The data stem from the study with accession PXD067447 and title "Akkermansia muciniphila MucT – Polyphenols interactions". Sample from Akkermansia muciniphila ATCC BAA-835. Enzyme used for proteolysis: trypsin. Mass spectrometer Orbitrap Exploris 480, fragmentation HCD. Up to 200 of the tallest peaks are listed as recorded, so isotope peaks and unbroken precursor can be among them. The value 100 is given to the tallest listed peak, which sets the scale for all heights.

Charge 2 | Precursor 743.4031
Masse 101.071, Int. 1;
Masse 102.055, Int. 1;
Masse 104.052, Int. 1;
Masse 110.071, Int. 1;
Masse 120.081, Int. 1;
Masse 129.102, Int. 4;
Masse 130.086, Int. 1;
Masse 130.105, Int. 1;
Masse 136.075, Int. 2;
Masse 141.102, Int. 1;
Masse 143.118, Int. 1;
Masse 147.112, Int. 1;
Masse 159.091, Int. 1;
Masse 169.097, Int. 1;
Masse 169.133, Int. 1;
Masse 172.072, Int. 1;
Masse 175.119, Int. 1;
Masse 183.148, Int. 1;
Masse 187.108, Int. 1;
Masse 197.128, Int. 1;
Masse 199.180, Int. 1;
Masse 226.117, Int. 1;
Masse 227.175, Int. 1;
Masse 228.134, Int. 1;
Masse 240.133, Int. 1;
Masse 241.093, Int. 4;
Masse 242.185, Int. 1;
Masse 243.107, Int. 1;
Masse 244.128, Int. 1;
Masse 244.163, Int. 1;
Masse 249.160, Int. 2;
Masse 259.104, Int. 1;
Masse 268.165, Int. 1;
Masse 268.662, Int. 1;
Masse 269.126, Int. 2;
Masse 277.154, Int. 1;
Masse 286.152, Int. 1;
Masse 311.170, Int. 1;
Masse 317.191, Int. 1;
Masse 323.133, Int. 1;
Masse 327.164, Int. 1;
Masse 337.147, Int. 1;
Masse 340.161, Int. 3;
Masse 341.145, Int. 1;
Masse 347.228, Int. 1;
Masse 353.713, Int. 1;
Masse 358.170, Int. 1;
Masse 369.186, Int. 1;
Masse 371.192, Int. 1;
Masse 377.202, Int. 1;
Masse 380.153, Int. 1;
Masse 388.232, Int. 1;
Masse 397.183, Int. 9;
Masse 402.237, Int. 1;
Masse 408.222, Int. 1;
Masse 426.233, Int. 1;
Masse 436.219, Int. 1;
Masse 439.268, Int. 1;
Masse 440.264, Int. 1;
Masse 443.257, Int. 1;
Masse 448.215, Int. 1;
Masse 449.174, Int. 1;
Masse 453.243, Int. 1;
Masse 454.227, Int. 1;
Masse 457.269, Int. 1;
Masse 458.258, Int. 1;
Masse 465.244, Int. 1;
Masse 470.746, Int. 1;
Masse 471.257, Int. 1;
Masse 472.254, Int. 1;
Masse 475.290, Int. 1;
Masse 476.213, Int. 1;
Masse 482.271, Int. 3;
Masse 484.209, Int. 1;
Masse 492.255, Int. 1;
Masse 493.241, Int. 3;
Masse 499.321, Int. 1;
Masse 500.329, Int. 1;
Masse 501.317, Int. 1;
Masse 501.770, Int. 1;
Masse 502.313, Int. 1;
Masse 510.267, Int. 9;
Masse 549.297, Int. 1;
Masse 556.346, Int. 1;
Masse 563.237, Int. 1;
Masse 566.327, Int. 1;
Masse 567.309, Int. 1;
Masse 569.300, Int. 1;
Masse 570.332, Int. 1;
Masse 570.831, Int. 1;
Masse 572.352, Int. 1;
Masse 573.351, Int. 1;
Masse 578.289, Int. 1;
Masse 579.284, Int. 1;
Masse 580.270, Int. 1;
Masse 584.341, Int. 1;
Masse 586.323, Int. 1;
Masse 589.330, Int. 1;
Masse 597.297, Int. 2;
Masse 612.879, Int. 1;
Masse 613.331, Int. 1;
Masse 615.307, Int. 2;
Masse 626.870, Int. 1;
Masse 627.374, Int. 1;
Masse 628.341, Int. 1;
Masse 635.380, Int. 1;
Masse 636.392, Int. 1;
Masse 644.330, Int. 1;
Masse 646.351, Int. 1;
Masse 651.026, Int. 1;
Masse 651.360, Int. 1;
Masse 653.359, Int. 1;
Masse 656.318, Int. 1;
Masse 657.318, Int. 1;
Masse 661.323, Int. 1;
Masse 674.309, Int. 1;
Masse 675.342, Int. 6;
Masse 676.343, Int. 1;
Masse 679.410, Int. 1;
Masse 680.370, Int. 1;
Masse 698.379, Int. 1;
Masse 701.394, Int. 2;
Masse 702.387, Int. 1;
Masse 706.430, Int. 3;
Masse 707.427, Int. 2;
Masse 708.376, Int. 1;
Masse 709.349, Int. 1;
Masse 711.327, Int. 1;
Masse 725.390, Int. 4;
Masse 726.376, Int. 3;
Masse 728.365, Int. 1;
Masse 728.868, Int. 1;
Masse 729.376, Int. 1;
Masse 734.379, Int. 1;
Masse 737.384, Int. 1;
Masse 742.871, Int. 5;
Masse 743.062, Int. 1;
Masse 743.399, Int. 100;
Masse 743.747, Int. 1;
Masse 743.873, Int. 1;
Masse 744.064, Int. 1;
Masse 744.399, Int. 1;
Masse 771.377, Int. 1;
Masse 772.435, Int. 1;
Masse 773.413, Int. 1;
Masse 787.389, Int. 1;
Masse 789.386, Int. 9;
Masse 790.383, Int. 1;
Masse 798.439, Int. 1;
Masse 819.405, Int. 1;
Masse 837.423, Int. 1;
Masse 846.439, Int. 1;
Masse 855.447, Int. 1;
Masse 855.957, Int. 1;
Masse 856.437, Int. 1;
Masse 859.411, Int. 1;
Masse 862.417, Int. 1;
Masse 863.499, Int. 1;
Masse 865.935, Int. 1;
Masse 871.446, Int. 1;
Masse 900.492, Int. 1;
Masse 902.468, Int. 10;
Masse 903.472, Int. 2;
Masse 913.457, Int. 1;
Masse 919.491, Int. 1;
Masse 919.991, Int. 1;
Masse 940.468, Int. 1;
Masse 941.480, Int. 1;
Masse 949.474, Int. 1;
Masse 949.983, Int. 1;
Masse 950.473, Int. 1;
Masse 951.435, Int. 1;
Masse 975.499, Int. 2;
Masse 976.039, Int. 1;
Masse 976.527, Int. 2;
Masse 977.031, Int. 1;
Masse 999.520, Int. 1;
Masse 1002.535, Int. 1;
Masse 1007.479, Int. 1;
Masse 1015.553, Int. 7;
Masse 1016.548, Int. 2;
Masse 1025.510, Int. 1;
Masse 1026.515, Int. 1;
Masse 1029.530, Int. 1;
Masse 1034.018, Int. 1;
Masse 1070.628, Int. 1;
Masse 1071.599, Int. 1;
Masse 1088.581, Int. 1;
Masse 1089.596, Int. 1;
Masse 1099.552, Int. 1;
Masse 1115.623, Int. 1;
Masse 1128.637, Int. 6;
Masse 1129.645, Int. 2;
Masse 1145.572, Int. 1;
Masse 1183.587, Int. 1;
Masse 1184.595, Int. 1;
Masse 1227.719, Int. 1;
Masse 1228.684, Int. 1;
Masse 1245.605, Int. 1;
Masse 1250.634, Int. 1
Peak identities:
- 175.119: y(1)
- 578.289: y(6)
- 675.342: y(7)
- 789.386: y(8)
- 902.468: y(9)
- 1015.553: y(10)
- 1128.637: y(11)
- 172.072: b(2)
- 259.104: b(3)
- 358.170: b(4)
- 471.257: b(5)
- 584.341: b(6)
- 771.377: y(8)-H2O
- 241.093: b(3)-H2O
- 340.161: b(4)-H2O
- 341.145: b(4)-NH3
- 453.243: b(5)-H2O
- 454.227: b(5)-NH3
- 566.327: b(6)-H2O
- 567.309: b(6)-NH3
- 679.410: b(7)-H2O
- 556.346: a(6)
- 226.117: int(GSV-H2O)
- 244.128: int(GSV)
- 676.343: y(7) 13C
- 790.383: y(8) 13C
- 903.472: y(9) 13C
- 1016.548: y(10) 13C
- 1129.645: y(11) 13C
Peptide call: NGSVLLINPSASASR (0.99)
Modified residues: none | Chemical formula: C62H108N20O22 | Calculated monoisotopic mass: 1484.7947 Da | Mass error: -2.1 ppm | Share of listed intensity explained: 21% | Source protein: Fibronectin type-III domain-containing protein (Amuc_1593, B2ULM6) | Location: 163-177 | Protein's organism: Akkermansia muciniphila | Order not fixed by the main ion series: N1-G2, S10-S14
Probable co-eluting peptide: YLLKDKAGIHIINLEETEK, charge 3, m/z 743.08; its peaks: y(1) 147.112, b(2) 277.154, y(3) 377.202, y(7) 862.417, y(8) 975.499, y(9) 1088.581